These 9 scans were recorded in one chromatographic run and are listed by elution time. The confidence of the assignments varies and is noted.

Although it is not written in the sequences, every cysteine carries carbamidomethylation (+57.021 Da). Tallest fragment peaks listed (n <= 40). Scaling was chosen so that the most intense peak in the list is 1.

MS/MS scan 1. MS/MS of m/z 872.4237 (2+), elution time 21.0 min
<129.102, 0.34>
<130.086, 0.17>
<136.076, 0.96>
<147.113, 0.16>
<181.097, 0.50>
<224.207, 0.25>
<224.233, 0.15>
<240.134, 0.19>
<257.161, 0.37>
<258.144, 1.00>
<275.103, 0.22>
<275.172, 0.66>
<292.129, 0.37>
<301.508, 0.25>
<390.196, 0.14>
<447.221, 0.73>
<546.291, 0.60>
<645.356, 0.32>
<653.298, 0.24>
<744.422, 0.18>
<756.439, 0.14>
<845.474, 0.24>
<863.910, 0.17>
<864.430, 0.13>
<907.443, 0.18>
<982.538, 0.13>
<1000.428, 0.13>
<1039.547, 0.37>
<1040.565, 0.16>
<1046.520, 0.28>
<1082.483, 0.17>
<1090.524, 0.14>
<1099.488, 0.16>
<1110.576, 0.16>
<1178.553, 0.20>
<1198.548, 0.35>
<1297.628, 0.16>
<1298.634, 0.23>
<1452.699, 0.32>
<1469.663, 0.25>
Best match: YQGGNNAGHTVVVGDQK (0.99)
Mods: none
Share of listed intensity explained: 76%
Neutral mass: 1742.833 Da
What each peak is:
- 258.144: y2-NH3
- 136.076: imm. Y
- 447.221: y4
- 275.172: y2
- 546.291: y5
- 1039.547: y10
- 292.129: b2
- 257.161: y2-H2O
- 1198.548: b12
- 129.102: y1-H2O
- 645.356: y6
- 1452.699: y15
- 1469.663: b15
- 845.474: y8
- 1298.634: b13 M+1
- 275.103: b2-NH3
- 744.422: y7
- 1082.483: b11-NH3
- 130.086: y1-NH3
- 863.910: precursor-NH3^2
- 1110.576: y11
- 147.113: y1
- 1297.628: b13
- 1099.488: b11
- 390.196: y3
- 982.538: y9
- 1000.428: b10

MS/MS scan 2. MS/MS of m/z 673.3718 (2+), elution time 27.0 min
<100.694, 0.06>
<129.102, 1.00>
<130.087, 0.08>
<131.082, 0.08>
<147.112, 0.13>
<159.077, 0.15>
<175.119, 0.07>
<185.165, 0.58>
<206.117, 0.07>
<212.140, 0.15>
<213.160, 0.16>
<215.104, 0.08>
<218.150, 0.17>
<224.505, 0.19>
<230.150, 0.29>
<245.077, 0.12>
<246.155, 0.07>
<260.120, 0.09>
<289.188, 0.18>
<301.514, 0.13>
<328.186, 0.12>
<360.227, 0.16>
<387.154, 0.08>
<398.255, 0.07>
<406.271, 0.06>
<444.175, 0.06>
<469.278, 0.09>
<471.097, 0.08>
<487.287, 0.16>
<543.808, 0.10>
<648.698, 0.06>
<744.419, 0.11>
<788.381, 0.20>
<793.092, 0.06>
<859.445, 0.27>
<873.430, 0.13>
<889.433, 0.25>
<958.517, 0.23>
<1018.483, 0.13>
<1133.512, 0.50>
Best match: SATKVDAEAIAAAK (0.99)
Mods: none
Share of listed intensity explained: 49%
Neutral mass: 1344.729 Da
What each peak is:
- 129.102: y1-H2O
- 859.445: y9
- 958.517: y10
- 289.188: y3
- 218.150: y2
- 360.227: y4
- 487.287: b5
- 159.077: b2
- 147.112: y1
- 873.430: b9
- 328.186: y7-H2O^2
- 744.419: y8
- 543.808: y11^2
- 469.278: b5-H2O
- 260.120: b3
- 387.154: DAEA internal
- 130.087: y1-NH3
- 131.082: a2

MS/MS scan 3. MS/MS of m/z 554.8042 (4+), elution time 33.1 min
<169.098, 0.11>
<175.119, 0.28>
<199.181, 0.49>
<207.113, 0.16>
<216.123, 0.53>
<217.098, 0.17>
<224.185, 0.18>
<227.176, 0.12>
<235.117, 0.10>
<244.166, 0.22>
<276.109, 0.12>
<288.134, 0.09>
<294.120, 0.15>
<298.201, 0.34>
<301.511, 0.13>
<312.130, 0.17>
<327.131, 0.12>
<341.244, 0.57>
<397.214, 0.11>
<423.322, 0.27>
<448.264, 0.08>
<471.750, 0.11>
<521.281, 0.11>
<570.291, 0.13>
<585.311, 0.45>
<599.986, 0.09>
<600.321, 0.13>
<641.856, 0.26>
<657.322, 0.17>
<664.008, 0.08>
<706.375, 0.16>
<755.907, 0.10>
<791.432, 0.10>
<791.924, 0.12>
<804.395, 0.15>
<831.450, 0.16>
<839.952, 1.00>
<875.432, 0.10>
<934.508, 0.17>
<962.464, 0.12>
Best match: LLSSHPAVEIGAVTAHSSAGRR (0.90)
Mods: none
Share of listed intensity explained: 49%
Neutral mass: 2215.188 Da
What each peak is:
- 839.952: y17^2
- 199.181: a2
- 585.311: y12^2
- 175.119: y1
- 641.856: y13^2
- 312.130: SSH internal
- 934.508: b9
- 831.450: y17-NH3^2
- 706.375: b7
- 294.120: SSH-H2O internal
- 227.176: b2
- 169.098: PA internal
- 471.750: y9^2
- 521.281: y10^2
- 791.432: y16^2
- 755.907: y15^2
- 664.008: y20^3
Likely also present: FSAFSPNDPK/2 at m/z 555.27, with y2 244.166, y5 570.291, y6 657.322, y7 804.395, y8 875.432, y9 962.464

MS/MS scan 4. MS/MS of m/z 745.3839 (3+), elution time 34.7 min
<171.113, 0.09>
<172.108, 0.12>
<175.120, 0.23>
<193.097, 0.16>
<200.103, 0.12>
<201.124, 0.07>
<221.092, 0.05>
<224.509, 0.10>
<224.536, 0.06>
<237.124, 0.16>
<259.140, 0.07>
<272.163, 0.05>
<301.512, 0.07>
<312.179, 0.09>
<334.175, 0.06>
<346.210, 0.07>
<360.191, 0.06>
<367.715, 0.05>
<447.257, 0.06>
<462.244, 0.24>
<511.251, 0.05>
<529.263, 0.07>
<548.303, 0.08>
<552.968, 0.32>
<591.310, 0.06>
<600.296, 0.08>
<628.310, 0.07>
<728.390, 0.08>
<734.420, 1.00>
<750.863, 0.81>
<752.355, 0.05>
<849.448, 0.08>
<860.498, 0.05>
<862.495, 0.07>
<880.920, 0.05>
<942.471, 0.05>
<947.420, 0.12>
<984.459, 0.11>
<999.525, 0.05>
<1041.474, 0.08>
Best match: GYIEDRRPNANVDPYVVTR (0.90)
Mods: none
Share of listed intensity explained: 52%
Neutral mass: 2233.130 Da
What each peak is:
- 734.420: y6
- 750.863: b13^2
- 175.120: y1
- 193.097: a2
- 849.448: y7
- 201.124: VT internal
- 259.140: y2-NH3
- 334.175: b3
- 360.191: PYV internal
- 221.092: b2
- 367.715: y6^2
- 942.471: y16-NH3^2
- 880.920: b15^2

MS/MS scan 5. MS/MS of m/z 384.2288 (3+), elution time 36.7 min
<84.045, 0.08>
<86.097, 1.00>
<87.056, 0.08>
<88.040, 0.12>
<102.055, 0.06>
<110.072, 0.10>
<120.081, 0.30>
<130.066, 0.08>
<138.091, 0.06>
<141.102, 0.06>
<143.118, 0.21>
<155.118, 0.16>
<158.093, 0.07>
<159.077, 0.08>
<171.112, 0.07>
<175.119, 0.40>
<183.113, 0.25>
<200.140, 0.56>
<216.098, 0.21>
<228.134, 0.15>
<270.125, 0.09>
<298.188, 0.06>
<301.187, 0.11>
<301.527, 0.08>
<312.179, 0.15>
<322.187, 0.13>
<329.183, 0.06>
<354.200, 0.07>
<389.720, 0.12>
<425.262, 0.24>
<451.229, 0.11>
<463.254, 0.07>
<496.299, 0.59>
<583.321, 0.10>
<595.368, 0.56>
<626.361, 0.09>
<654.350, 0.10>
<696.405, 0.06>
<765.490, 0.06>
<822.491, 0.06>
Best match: NLTGGIVALHR (0.99)
Mods: none
Share of listed intensity explained: 70%
Neutral mass: 1149.665 Da
What each peak is:
- 86.097: imm. L/I
- 496.299: y4
- 595.368: y5
- 200.140: a2
- 175.119: y1
- 425.262: y3
- 143.118: GI-CO internal
- 216.098: TGG internal
- 228.134: b2
- 312.179: y2
- 322.187: ALH internal
- 301.187: a3
- 110.072: imm. H
- 159.077: TG internal
- 87.056: a1
- 158.093: y1-NH3
- 171.112: GI internal
- 822.491: y8
- 329.183: b3
- 298.188: y5^2

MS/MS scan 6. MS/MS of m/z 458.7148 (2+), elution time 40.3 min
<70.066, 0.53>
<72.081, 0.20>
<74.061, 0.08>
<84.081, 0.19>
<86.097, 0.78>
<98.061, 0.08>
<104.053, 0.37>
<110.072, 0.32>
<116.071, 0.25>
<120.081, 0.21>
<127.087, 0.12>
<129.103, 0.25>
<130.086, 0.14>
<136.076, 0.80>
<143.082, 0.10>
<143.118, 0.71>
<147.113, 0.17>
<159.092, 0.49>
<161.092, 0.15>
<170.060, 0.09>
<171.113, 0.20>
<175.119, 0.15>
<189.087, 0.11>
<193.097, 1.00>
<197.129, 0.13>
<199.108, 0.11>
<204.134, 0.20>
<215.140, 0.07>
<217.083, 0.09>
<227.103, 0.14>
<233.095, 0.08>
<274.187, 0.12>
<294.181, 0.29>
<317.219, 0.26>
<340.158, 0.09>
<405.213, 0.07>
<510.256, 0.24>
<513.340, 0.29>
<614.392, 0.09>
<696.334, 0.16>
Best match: GYWSEFK (0.98)
Mods: none
Share of listed intensity explained: 41%
Neutral mass: 915.415 Da
What each peak is:
- 193.097: a2
- 136.076: imm. Y
- 159.092: imm. W
- 294.181: y2
- 129.103: y1-H2O
- 510.256: y4
- 120.081: imm. F
- 84.081: imm. K-NH3
- 147.113: y1
- 696.334: y5
- 130.086: y1-NH3
- 340.158: y5-NH3^2
- 405.213: y3-H2O

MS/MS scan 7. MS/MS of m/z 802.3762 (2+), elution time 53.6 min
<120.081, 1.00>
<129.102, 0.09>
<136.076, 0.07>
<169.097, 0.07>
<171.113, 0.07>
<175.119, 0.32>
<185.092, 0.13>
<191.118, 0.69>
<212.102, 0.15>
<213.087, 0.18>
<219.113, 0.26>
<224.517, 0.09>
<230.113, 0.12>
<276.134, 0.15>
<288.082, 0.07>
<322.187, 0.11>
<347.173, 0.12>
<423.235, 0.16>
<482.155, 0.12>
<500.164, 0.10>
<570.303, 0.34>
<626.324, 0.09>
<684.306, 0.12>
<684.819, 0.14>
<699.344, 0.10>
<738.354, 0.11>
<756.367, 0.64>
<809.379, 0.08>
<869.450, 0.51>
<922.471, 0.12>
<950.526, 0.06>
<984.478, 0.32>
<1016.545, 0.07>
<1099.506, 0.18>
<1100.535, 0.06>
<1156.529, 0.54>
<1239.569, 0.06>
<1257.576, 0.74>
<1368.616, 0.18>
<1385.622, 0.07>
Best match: AFQTGDDLGEFTFR (0.99)
Mods: none
Share of listed intensity explained: 82%
Neutral mass: 1602.738 Da
What each peak is:
- 120.081: imm. F
- 1257.576: y11
- 191.118: a2
- 756.367: y6
- 1156.529: y10
- 869.450: y7
- 570.303: y4
- 175.119: y1
- 984.478: y8
- 219.113: b2
- 1099.506: y9
- 1368.616: y12-NH3
- 423.235: y3
- 276.134: FQ internal
- 212.102: QT-H2O internal
- 230.113: QT internal
- 347.173: b3
- 322.187: y2
- 738.354: y6-H2O
- 699.344: y5
- 1385.622: y12
- 171.113: LG internal
- 288.082: GDD internal
- 1239.569: y11-H2O

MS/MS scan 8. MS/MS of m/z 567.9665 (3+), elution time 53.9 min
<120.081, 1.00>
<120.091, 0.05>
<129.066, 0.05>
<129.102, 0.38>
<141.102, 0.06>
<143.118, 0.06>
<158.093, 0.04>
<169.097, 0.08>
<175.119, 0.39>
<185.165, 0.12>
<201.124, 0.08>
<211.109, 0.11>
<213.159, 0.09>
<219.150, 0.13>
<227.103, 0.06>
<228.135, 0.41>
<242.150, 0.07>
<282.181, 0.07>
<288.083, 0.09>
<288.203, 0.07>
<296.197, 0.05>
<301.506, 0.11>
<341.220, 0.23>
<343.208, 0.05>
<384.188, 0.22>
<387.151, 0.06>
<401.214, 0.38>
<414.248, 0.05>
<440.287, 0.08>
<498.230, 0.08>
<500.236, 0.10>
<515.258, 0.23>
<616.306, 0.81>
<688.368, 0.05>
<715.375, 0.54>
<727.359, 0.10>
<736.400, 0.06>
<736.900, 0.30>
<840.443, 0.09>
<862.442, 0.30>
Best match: VQIVGDDLFVTNPER (0.50) or VQLVGDDLFVTNPER (0.50)
Neutral mass: 1700.878 Da
What each peak is (best match):
- 120.081: imm. F
- 616.306: y5
- 715.375: y6
- 228.135: b2
- 175.119: y1
- 401.214: y3
- 862.442: y7
- 341.220: b3
- 515.258: y4
- 384.188: y3-NH3
- 185.165: IV-CO internal
- 211.109: b2-NH3
- 727.359: b7
- 840.443: b8
- 288.083: GDD internal
- 213.159: IV internal
- 498.230: y4-NH3
- 440.287: b4
- 201.124: VT internal
- 242.150: QI internal
- 387.151: VGDD internal
- 227.103: PE internal
- 158.093: y1-NH3

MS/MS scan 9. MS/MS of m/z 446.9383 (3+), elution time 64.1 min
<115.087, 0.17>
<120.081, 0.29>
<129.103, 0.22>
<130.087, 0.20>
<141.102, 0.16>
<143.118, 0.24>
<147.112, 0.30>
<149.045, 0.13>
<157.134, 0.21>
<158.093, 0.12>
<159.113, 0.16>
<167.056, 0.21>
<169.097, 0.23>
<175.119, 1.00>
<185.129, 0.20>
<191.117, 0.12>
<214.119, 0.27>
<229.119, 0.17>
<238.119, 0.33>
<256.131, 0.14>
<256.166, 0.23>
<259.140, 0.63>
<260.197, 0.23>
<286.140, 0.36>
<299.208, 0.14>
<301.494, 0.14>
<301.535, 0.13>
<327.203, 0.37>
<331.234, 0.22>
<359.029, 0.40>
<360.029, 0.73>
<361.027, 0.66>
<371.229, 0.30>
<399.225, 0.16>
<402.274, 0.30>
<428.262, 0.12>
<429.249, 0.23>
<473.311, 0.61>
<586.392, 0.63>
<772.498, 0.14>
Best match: LDGIPASVLAAALK (0.99)
Mods: none
Share of listed intensity explained: 45%
Neutral mass: 1337.793 Da
What each peak is:
- 586.392: y6
- 473.311: y5
- 327.203: LAAA internal
- 286.140: b3
- 238.119: PAS-H2O internal
- 371.229: a4
- 147.112: y1
- 402.274: y4
- 214.119: AAA internal
- 260.197: y2
- 256.166: LAA internal
- 331.234: y3
- 129.103: y1-H2O
- 130.087: y1-NH3
- 229.119: b2
- 399.225: b4
- 256.131: PAS internal
- 772.498: y8

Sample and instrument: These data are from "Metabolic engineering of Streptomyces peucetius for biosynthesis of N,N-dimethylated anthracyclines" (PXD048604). The sample analysed here came from Streptomyces peucetius subsp. caesius. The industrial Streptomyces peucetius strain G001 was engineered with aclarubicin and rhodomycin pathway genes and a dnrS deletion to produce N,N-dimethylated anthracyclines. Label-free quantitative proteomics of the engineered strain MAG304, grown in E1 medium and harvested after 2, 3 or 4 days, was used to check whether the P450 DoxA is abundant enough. Proteins were cut into peptides with trypsin. Mass spectrometer: Q Exactive HF. Fragmentation method: HCD.